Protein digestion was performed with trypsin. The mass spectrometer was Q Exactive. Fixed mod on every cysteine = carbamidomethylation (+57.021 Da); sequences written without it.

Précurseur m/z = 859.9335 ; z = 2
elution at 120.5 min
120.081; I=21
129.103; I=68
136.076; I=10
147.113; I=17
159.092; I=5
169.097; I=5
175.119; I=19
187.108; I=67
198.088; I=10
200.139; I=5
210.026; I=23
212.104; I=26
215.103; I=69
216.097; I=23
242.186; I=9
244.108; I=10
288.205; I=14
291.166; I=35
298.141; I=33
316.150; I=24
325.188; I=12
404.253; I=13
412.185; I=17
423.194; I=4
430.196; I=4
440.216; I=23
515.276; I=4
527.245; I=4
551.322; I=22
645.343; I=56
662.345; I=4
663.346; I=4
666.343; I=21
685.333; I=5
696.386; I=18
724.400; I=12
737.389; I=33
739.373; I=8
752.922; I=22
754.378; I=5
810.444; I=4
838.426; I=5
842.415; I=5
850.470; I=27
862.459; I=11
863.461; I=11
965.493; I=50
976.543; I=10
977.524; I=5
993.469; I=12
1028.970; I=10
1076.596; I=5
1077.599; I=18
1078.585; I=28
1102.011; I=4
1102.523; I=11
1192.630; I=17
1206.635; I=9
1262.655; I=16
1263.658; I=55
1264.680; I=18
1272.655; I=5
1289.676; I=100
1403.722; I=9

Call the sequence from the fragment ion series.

The precursor sits at m/z 859.9335 with charge 2+, so the neutral mass is 1717.852 Da.

From the C-terminus, the y series, with water plus one proton (19.018) as its origin:
y1 147.113: +128.095 = K
y3 291.166: +144.053 = a gap that could be G + S
y4 404.253: +113.087 = L/I
y5 551.322: +147.069 = F
y6 666.343: +115.021 = D
y7 737.389: +71.046 = A
y8 850.470: +113.081 = L/I
y9 965.493: +115.023 = D
y10 1078.585: +113.092 = L/I
y11 1192.630: +114.045 = N
y12 1289.676: +97.046 = P
y13 1403.722: +114.046 = N
Gap from the last y ion to MH+: 315.14 = a gap that could be E + W

Series: b; read from: N-terminus; start: a proton (1.007):
b2 215.103: +214.096 = a gap that could be D + V
b3 316.150: +101.047 = T
b4 430.196: +114.046 = N
b5 527.245: +97.049 = P
b7 754.378: +227.133 = a gap that could be A + R, or L/I + N, or Q + V

Combined: <gap 214.096>TNPNLDLADFL<gap 144.053>K. These steps give only the mass of each gap. I and L are not distinguished.

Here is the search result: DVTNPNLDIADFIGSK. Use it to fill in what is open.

The gap of 214.096 is DV, calculated 214.095.
The gap of 144.053 is GS, calculated 144.053.
The peptide's calculated mass is 1717.852 Da.

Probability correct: 99%
What each peak is: 147.113 is y1, 291.166 is y3, 404.253 is y4, 551.322 is y5, 666.343 is y6, 737.389 is y7, 850.470 is y8, 965.493 is y9, 1078.585 is y10, 1192.630 is y11, 1289.676 is y12, 645.343 is y12²⁺, 1403.722 is y13, 215.103 is b2, 316.150 is b3, 430.196 is b4, 527.245 is b5, 754.378 is b7, 129.103 is y1-H2O, 1272.655 is y12-NH3, 298.141 is b3-H2O, 412.185 is b4-H2O, 187.108 is a2, 198.088 is internal TN-H2O, 212.104 is internal NP, 216.097 is internal TN, 325.188 is internal PNL, 440.216 is internal PNLD, 120.081 is immonium F